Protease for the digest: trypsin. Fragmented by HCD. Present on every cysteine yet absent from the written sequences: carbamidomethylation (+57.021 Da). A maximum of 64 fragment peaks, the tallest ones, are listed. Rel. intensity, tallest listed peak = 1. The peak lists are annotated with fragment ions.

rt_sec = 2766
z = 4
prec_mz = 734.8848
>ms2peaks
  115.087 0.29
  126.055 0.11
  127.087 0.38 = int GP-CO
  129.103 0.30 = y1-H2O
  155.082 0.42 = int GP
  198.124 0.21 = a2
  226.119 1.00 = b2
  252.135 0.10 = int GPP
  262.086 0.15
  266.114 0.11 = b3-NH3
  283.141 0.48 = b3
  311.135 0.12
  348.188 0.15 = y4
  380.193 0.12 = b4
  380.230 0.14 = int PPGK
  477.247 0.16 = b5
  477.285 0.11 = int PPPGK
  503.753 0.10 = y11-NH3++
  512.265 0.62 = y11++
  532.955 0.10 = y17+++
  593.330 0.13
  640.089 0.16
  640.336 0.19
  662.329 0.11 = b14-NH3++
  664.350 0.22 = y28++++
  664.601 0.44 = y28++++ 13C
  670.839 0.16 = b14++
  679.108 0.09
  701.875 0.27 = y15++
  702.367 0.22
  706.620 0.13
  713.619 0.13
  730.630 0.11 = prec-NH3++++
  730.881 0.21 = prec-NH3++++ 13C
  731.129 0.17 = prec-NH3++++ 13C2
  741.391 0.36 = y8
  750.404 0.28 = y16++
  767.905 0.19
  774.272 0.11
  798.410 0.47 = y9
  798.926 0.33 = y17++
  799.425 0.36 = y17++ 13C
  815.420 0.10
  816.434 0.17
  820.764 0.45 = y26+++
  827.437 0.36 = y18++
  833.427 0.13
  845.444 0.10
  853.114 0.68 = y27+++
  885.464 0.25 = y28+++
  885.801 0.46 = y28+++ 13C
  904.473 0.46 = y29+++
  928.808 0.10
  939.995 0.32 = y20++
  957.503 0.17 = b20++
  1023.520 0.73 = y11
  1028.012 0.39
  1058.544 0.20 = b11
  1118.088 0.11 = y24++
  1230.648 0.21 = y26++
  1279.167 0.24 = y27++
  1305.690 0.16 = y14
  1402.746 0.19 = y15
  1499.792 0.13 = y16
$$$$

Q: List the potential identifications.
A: PQGPPPQGGNKPQGPPPPGKPQGPPAQGGSK
Estimated probability: 0.99